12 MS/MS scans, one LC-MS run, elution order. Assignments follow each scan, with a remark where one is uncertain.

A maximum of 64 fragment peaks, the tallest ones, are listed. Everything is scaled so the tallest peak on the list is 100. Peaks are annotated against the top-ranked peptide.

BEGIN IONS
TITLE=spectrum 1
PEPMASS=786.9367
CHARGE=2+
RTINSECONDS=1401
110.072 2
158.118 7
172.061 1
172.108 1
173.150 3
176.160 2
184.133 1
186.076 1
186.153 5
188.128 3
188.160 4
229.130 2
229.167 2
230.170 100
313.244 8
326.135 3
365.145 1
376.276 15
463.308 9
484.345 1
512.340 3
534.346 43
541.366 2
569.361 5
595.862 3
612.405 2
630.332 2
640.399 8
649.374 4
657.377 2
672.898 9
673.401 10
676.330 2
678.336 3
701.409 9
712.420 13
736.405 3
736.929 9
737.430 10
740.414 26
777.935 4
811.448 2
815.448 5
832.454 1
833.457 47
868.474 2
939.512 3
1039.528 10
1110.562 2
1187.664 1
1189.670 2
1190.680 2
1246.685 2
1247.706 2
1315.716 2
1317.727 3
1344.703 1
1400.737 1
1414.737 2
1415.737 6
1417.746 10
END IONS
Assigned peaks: {"376.276": "y1 +K[TMT6plex]", "463.308": "y2 +S", "534.346": "y3 +A", "649.374": "y4 +D", "736.405": "y5 +S", "833.457": "y6 +P", "740.414": "b5", "1039.528": "b8 +PSD", "1110.562": "b9 +A", "815.448": "y6-H2O", "712.420": "a5", "777.935": "parent-H2O^2+", "230.170": "whole tag"}
Possible sequences:
- [TMT6plex]-AGPGK[Succinyl]PSDASK[TMT6plex], 85%
- anything else, 15%
Formula: C62[13C]8H115N15[15N]2O23 | Theoretical neutral mass: 1571.8561 Da | Precursor error: +1.8 ppm | Intensity explained: 62% | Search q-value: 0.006

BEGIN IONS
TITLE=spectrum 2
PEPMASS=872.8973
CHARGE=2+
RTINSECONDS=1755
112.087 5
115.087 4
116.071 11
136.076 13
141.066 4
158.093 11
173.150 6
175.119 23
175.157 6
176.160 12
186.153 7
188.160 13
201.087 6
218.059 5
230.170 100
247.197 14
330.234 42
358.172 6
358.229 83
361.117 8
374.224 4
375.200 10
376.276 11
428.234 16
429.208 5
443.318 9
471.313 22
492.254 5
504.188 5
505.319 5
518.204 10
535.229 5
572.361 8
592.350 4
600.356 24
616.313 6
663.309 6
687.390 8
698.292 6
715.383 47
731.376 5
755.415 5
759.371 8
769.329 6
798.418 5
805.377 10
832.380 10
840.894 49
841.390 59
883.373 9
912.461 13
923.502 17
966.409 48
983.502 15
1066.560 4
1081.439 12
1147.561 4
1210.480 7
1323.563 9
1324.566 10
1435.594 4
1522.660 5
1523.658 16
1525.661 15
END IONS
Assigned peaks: {"175.119": "y1 +R", "375.200": "y3 +GE[Methyl]", "535.229": "y4 +C[Carbamidomethyl]", "698.292": "y5 +Y", "769.329": "y6 +A", "883.373": "y7 +N", "358.229": "b1 +[TMT6plex]-Q", "471.313": "b2 +L", "600.356": "b3 +E", "715.383": "b4 +D", "158.093": "y1-NH3", "358.172": "y3-NH3", "518.204": "y4-NH3", "966.409": "y8-CH4SO", "1081.439": "y9-CH4SO", "1210.480": "y10-CH4SO", "1323.563": "y11-CH4SO", "798.418": "b5-CH4SO", "912.461": "b6-CH4SO", "983.502": "b7-CH4SO", "330.234": "a1", "443.318": "a2", "572.361": "a3", "687.390": "a4", "840.894": "parent-CH4SO^2+", "361.117": "internal C[Carbamidomethyl]GE[Methyl]", "112.087": "immonium R-NH3", "136.076": "immonium Y", "230.170": "whole tag", "841.390": "parent-CH4SO^2+ isotope", "1324.566": "y11-CH4SO isotope"}
Possible sequences:
- [TMT6plex]-QLEDM[Oxidation]NAYC[Carbamidomethyl]GE[Methyl]R, 90%
Formula: C68[13C]4H114N19[15N]O26S2 | Theoretical neutral mass: 1743.7759 Da | Precursor error: +2.4 ppm | Intensity explained: 72% | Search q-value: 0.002

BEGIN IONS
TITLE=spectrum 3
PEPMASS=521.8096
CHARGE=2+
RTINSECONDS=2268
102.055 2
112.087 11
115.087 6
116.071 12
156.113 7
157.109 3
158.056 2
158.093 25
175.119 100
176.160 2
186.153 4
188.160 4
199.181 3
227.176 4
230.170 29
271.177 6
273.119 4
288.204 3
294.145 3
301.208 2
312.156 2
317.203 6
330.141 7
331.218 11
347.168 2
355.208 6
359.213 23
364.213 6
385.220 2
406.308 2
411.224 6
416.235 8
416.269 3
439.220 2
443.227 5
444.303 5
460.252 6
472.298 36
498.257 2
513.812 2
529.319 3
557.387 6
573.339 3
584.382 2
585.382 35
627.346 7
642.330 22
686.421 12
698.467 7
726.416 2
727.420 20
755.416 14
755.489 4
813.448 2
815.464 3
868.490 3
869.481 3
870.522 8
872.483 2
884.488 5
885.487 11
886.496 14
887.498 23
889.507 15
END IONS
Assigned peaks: {"175.119": "y1 +R", "288.204": "y2 +I", "627.346": "y5 +D[Dehydrated]EI", "726.416": "y6 +V", "317.203": "b1 +[TMT6plex]-S", "416.269": "b2 +V", "642.330": "b4 +D[Dehydrated]E", "755.416": "b5 +I", "157.109": "y1-H2O", "158.093": "y1-NH3", "271.177": "y2-NH3", "727.420": "a5", "439.220": "internal VD[Dehydrated]EI", "102.055": "immonium E", "112.087": "immonium R-NH3", "230.170": "whole tag"}
Possible sequences:
- [TMT6plex]-SVD[Dehydrated]EIIR, 85%
- [TMT6plex]-SVDE[Dehydrated]IIR, 5%
The fragments leave the site open.
Formula: C43[13C]4H80N11[15N]O14 | Theoretical neutral mass: 1041.6021 Da | Precursor error: +2.4 ppm | Intensity explained: 42% | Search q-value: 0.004

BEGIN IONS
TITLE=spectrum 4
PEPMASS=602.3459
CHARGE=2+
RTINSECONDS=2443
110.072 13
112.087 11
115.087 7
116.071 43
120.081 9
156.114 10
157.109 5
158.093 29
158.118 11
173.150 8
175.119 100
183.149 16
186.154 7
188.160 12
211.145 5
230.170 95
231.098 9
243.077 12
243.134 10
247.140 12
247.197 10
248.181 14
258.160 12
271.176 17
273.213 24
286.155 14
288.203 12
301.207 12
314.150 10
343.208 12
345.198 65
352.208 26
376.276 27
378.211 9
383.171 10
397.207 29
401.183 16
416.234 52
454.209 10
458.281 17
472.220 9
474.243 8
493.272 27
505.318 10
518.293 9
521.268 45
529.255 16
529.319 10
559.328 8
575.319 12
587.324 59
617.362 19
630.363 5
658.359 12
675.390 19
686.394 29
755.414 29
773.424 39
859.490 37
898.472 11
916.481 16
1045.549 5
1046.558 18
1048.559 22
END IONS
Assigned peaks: {"175.119": "y1 +R", "288.203": "y2 +I", "518.293": "y4 +SE[Methyl]", "617.362": "y5 +V", "859.490": "y7 +LE", "345.198": "b1 +[TMT6plex]-D", "458.281": "b2 +L", "587.324": "b3 +E", "686.394": "b4 +V", "773.424": "b5 +S", "916.481": "b6 +E[Methyl]", "157.109": "y1-H2O", "158.093": "y1-NH3", "271.176": "y2-NH3", "755.414": "b5-H2O", "898.472": "b6-H2O", "559.328": "a3", "112.087": "immonium R-NH3", "230.170": "whole tag"}
Possible sequences:
- [TMT6plex]-DLEVSE[Methyl]IR, 90%
Formula: C49[13C]4H91N12[15N]O18 | Theoretical neutral mass: 1202.6710 Da | Precursor error: +5.2 ppm | Intensity explained: 47% | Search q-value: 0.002

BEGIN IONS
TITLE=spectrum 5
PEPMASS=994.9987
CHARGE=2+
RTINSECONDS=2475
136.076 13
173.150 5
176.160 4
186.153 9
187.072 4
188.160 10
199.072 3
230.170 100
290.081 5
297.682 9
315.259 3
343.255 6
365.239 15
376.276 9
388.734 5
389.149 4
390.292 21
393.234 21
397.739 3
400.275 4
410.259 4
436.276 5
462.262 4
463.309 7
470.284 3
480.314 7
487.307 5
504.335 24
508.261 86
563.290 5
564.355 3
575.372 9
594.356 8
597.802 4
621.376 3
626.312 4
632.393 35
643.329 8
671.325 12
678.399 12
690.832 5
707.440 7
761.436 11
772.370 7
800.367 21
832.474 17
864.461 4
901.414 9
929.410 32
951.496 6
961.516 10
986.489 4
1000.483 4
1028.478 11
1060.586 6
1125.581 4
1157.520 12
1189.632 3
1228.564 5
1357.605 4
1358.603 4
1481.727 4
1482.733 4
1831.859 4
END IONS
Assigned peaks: nothing assigned
Possible sequences: no peptide assigned

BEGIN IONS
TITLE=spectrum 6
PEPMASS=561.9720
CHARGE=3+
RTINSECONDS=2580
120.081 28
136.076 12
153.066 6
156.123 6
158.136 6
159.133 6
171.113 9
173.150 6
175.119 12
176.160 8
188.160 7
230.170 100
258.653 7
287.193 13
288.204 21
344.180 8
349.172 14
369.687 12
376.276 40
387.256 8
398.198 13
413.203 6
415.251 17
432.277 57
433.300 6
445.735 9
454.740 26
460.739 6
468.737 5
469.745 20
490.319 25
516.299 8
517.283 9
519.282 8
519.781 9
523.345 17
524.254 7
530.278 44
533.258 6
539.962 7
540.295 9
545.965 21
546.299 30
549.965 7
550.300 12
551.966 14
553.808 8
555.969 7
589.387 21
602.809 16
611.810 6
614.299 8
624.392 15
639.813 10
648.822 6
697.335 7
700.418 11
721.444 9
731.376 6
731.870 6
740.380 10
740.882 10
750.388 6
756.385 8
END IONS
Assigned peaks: {"376.276": "y1 +K[TMT6plex]", "433.300": "y2 +G", "490.319": "y3 +G", "589.387": "y4 +V", "756.385": "y5 +E[Cation:Ca]", "287.193": "b1 +[TMT6plex]-G", "415.251": "b2 +Q", "530.278": "b3 +D", "369.687": "y5-H2O^2+", "519.282": "y8-H2O^2+", "387.256": "a2", "555.969": "parent-H2O^3+", "230.170": "whole tag", "519.781": "y8-H2O^2+ isotope"}
Possible sequences:
- [TMT6plex]-GQDVSVLEVGGK[TMT6plex], carrying a calcium ion in place of two protons (+37.947 Da) at an undetermined site, 90%

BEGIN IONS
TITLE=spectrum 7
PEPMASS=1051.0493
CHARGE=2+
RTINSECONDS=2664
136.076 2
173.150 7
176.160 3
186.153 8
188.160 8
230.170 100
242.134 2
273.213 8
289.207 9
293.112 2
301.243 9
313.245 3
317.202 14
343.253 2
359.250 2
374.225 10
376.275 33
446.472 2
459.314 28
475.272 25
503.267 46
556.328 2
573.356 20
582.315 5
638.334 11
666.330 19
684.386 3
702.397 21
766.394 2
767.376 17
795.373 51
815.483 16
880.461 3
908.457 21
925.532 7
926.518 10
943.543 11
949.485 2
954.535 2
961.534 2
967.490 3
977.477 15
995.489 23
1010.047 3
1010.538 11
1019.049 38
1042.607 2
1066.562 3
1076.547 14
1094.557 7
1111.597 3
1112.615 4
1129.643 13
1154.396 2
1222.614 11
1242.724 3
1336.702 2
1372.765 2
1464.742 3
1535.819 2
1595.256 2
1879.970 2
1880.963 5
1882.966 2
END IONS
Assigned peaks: {"376.275": "y1 +K[TMT6plex]", "766.394": "y4 +ENM[Oxidation]", "317.202": "b1 +[TMT6plex]-S", "374.225": "b2 +G", "503.267": "b3 +E", "666.330": "b4 +Y", "795.373": "b5 +E", "908.457": "b6 +L", "995.489": "b7 +S", "1094.557": "b8 +V", "1222.614": "b9 +Q", "1464.742": "b11 +IE", "359.250": "y1-NH3", "459.314": "y2-CH4SO", "573.356": "y3-CH4SO", "702.397": "y4-CH4SO", "815.483": "y5-CH4SO", "943.543": "y6-CH4SO", "1042.607": "y7-CH4SO", "1129.643": "y8-CH4SO", "1242.724": "y9-CH4SO", "977.477": "b7-H2O", "1076.547": "b8-H2O", "289.207": "a1", "475.272": "a3", "638.334": "a4", "767.376": "a5", "880.461": "a6", "967.490": "a7", "1066.562": "a8", "1019.049": "parent-CH4SO^2+", "293.112": "internal EY", "136.076": "immonium Y", "230.170": "whole tag"}
Possible sequences:
- [TMT6plex]-SGEYELSVQIENM[Oxidation]K[TMT6plex], 99%
Formula: C85[13C]8H151N19[15N]2O31S | Theoretical neutral mass: 2100.0815 Da | Precursor error: +1.2 ppm | Intensity explained: 83% | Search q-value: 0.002

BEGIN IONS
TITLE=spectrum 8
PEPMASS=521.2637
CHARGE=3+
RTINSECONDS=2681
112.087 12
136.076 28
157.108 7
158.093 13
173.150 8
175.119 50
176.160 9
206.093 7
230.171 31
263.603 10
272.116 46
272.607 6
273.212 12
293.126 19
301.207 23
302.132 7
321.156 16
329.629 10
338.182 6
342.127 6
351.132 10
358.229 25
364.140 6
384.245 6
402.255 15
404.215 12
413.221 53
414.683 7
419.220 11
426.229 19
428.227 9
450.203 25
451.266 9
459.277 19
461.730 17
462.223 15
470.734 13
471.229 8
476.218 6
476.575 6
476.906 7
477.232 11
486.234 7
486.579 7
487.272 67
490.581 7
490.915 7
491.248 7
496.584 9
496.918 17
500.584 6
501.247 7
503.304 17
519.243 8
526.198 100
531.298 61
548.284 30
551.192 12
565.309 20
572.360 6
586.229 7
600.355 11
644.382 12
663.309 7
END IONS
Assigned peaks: {"175.119": "y1 +R", "338.182": "y2 +Y", "451.266": "y3 +I", "565.309": "y4 +N", "301.207": "b1 +[TMT6plex]-A", "402.255": "b2 +T", "531.298": "b3 +E", "644.382": "b4 +I", "157.108": "y1-H2O", "158.093": "y1-NH3", "321.156": "y2-NH3", "548.284": "y4-NH3", "351.132": "y5-NH3^2+", "384.245": "b2-H2O", "273.212": "a1", "503.304": "a3", "112.087": "immonium R-NH3", "136.076": "immonium Y", "230.171": "whole tag"}
Possible sequences:
- [TMT6plex]-ATEILSDNIYR and a calcium ion in place of two protons (+37.947 Da), position not fixed by the fragments, 90%

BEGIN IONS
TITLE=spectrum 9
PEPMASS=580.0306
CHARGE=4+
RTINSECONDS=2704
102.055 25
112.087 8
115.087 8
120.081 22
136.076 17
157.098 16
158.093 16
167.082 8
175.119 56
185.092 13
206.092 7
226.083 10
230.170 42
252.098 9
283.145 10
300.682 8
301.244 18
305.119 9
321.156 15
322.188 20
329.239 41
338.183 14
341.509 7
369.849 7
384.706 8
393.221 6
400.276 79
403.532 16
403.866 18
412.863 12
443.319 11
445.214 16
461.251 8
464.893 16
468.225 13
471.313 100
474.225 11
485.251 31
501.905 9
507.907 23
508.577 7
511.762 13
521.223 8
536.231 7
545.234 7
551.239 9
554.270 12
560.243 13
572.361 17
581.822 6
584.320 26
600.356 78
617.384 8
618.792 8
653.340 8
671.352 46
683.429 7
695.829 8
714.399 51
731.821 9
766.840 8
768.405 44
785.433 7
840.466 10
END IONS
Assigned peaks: {"175.119": "y1 +R", "338.183": "y2 +Y", "485.251": "y3 +F", "584.320": "y4 +V", "671.352": "y5 +S", "768.405": "y6 +P", "384.706": "y6^2+", "766.840": "y14^2+", "329.239": "b1 +[TMT6plex]-V", "400.276": "b2 +A", "471.313": "b3 +A", "600.356": "b4 +E", "714.399": "b5 +N", "785.433": "b6 +A", "158.093": "y1-NH3", "321.156": "y2-NH3", "468.225": "y3-NH3", "653.340": "y5-H2O", "301.244": "a1", "443.319": "a3", "572.361": "a4", "157.098": "internal GV", "167.082": "internal PS-H2O", "185.092": "internal PS", "102.055": "immonium E", "112.087": "immonium R-NH3", "120.081": "immonium F", "136.076": "immonium Y", "230.170": "whole tag"}
Possible sequences:
- [TMT6plex]-VAAENAAGVGEPSEPSVFYR and a calcium ion in place of two protons (+37.947 Da), position not fixed by the fragments, 90%

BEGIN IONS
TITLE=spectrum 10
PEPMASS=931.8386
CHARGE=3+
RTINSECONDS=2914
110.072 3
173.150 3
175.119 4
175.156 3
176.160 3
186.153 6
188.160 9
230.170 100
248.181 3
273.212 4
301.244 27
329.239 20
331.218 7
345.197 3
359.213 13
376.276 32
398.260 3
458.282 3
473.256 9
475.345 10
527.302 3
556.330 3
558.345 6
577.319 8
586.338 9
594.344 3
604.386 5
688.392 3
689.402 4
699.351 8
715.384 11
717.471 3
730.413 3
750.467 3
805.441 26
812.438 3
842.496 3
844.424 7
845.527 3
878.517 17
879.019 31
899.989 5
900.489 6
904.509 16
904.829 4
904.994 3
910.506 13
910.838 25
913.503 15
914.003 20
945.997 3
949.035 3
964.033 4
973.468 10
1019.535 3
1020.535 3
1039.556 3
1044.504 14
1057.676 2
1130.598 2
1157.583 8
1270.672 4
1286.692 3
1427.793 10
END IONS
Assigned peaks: {"376.276": "y1 +K[TMT6plex]", "594.344": "y2 +W[Dioxidation]", "805.441": "y4 +PN", "904.509": "y5 +V", "1019.535": "y6 +D", "812.438": "y16^3+", "359.213": "b1 +[TMT6plex]-E", "473.256": "b2 +N", "586.338": "b3 +L", "715.384": "b4 +E", "844.424": "b5 +E", "973.468": "b6 +E", "1044.504": "b7 +A", "1157.583": "b8 +I", "1270.672": "b9 +I", "577.319": "y2-NH3", "331.218": "a1", "558.345": "a3", "910.506": "parent-CH4SO^3+", "230.170": "whole tag", "910.838": "parent-CH4SO^3+ isotope", "1020.535": "y6 isotope"}
Possible sequences:
- [TMT6plex]-ENLEEEAIIM[Oxidation]K[TMT6plex]DVPNW[Dioxidation]K[TMT6plex], 90%
Formula: C115[13C]12H204N25[15N]3O39S | Theoretical neutral mass: 2792.4875 Da | Precursor error: +2.3 ppm | Intensity explained: 54% | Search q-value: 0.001

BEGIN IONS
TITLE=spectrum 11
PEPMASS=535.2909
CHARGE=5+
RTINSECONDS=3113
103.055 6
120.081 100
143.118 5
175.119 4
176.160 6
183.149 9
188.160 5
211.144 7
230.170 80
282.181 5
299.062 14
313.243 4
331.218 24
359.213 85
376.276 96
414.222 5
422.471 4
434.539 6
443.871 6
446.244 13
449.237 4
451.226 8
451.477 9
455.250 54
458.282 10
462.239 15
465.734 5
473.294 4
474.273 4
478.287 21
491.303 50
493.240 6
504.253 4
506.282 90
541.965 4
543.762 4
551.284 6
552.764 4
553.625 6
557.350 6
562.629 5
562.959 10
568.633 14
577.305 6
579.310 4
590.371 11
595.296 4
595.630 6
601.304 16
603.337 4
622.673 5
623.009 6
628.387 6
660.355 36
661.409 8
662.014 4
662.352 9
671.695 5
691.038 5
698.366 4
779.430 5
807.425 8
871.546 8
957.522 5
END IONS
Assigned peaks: {"376.276": "y1 +K[TMT6plex]", "491.303": "y2 +D", "590.371": "y3 +V", "661.409": "y4 +A", "871.546": "y6 +PL", "622.673": "y12^3+", "671.695": "y13^3+ +F", "359.213": "b1 +[TMT6plex]-E", "506.282": "b2 +F", "603.337": "b3 +P", "660.355": "b4 +G", "807.425": "b5 +F", "473.294": "y2-H2O", "474.273": "y2-NH3", "331.218": "a1", "478.287": "a2", "779.430": "a5", "183.149": "internal PL-CO", "211.144": "internal PL", "282.181": "internal PLA", "120.081": "immonium F", "230.170": "whole tag", "623.009": "y12^3+ isotope"}
Possible sequences:
- [TMT6plex]-EFPGFLENQK[TMT6plex]DPLAVDK[TMT6plex] and a calcium ion in place of two protons (+37.947 Da), position not fixed by the fragments, 90%

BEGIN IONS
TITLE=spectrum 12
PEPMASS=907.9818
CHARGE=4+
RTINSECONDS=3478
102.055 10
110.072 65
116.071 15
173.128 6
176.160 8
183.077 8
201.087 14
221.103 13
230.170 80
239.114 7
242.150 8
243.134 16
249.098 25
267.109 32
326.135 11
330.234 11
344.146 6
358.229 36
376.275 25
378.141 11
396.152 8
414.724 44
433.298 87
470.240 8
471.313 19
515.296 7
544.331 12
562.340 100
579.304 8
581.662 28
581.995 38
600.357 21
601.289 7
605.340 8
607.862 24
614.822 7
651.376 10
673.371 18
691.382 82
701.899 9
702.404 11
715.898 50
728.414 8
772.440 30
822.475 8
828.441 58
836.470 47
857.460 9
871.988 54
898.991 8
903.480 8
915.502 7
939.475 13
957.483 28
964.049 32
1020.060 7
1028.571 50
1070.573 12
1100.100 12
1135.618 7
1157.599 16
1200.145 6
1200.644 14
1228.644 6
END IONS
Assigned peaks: nothing assigned
Possible sequences: unidentified

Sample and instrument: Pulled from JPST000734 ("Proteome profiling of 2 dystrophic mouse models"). Sample organism: Mus musculus. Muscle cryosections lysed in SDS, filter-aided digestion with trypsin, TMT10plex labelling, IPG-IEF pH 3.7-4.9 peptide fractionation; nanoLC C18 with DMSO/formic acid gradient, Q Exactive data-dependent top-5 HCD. Sample conditions: strain: C57BL/6 background; material: tibialis anterior muscle; health: mixed: healthy and Duchenne muscular dystrophy models; time: 80 weeks of age; multiplexed genotypes: wild type, mdx, mdx52 (3 mice each); fraction: IEF fraction 35. Protease: trypsin. The peptide ions were fragmented by HCD; the mass spectrometer was Q Exactive.